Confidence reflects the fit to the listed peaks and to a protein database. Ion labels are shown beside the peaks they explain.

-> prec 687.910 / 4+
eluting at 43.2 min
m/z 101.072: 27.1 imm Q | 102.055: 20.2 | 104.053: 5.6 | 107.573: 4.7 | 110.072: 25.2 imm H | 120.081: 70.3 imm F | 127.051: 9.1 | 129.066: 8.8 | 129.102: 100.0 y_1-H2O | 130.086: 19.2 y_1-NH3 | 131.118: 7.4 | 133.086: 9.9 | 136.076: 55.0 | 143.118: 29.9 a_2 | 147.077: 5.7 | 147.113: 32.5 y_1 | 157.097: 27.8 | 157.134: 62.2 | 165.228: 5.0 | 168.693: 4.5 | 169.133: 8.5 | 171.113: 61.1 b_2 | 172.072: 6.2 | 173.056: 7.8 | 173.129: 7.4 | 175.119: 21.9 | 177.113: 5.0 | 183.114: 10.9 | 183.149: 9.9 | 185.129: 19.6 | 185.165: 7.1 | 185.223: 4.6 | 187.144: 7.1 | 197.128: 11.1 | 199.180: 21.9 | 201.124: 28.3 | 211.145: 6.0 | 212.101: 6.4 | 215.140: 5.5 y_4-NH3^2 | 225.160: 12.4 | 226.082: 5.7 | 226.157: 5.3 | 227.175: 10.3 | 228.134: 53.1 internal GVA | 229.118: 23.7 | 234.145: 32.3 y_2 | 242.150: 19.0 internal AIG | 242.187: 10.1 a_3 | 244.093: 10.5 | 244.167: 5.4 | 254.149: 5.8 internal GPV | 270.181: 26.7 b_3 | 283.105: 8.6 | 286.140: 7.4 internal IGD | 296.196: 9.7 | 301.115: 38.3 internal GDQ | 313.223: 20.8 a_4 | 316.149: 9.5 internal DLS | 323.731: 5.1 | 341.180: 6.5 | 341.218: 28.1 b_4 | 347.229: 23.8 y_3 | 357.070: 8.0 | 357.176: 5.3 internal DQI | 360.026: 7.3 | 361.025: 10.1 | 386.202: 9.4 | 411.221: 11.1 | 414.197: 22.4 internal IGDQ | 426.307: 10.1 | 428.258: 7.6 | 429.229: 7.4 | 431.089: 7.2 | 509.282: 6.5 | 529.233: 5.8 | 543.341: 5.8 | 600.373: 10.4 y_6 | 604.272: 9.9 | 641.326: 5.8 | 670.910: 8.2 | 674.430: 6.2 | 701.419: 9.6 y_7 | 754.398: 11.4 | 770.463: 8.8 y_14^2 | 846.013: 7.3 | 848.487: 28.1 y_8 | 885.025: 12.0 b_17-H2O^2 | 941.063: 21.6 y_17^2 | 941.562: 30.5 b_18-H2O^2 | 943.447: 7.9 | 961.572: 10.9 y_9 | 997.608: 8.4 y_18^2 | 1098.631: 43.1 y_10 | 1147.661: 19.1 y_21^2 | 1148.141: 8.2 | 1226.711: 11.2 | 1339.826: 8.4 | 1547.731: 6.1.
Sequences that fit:
#1 IGVAIGDQILDLSIIKHLFTGPVLSK via the M+1 peak - probable, 90%
Mods: none; Calculated mass: 2746.5997 Da; Matched intensity: 55%; Bond coverage: 15 of 25; Source protein: Fumarylacetoacetase (FAH, P16930); Protein positions: 32-57; Order taken from the database: I1-G2, G6-Q8, L10-L12, S13-K16, G21-V23

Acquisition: The specimen is from Homo sapiens. Biopsy tissue sections fractionated (cytoplasmic fraction), digested and analysed by label-free LC-MS/MS on a Q Exactive. Sample conditions: material: tumor-near breast tissue section; clinical group: breast adenocarcinoma; method: label-free LC-MS/MS, Q Exactive. Enzymatic digestion was performed using trypsin. Method used for fragmentation: HCD.